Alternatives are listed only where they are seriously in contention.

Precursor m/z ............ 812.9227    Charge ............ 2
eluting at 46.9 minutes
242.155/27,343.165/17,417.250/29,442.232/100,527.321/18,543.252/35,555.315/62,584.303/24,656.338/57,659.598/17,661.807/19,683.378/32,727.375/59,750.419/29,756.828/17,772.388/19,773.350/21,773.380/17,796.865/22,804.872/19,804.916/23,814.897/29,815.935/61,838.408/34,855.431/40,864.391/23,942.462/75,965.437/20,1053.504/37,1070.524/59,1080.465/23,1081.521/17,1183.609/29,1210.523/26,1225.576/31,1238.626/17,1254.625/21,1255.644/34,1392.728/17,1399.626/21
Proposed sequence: AAVEALQSQALHATSQ
ID confidence: 99%
Modified residues: none | Elemental formula: C68H113N21O25 | Calculated mass: 1623.8216 Da | Precursor mass error: +5.7 ppm | Matched intensity: 50% | Bond coverage: 7 of 15 | Measured neutral mass: 1623.831 Da
Fragment assignments: 543.252 (y_5), 656.338 (y_6), 727.375 (y_7), 855.431 (y_8), 942.462 (y_9), 1070.524 (y_10), 1183.609 (y_11), 442.232 (b_5), 555.315 (b_6), 683.378 (b_7), 838.408 (y_8-NH3), 1053.504 (y_10-NH3), 527.321 (a_6)

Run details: organism=Homo sapiens. Conditions of this sample: material: cerebral cortex; clinical group: Alzheimer disease; extract: sarkosyl-insoluble fraction. Digestion enzyme: trypsin. The instrument in this experiment was timsTOF Pro.